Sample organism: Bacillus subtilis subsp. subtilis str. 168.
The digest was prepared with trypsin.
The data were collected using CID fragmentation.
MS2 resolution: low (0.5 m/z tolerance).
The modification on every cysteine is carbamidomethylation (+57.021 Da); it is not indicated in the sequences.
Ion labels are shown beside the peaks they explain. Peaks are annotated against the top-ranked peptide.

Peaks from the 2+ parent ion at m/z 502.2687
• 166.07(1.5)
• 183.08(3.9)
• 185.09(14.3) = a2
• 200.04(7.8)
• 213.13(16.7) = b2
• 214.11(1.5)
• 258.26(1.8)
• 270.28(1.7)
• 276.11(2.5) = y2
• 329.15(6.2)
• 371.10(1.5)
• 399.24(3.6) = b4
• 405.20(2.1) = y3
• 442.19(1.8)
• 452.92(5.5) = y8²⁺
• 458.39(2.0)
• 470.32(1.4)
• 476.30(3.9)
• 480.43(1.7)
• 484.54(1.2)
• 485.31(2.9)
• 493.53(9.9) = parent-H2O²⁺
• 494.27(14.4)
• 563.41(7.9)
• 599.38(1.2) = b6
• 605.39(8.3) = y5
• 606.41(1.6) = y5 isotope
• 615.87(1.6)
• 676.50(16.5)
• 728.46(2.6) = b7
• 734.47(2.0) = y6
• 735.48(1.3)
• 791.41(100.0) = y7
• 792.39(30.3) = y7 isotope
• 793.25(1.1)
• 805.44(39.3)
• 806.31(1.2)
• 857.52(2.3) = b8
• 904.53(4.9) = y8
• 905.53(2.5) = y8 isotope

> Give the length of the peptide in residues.
A total of 9 residues.

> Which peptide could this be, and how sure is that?
VLGEVTEEK
Match probability: 0.99

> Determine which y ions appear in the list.
y2, y3, y5, y6, y7 and y8.

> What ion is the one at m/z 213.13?
m/z 213.13 is identified as b2, representing the first 2 residues (VL), charge 1+.

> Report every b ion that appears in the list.
b2, b4, b6, b7 and b8.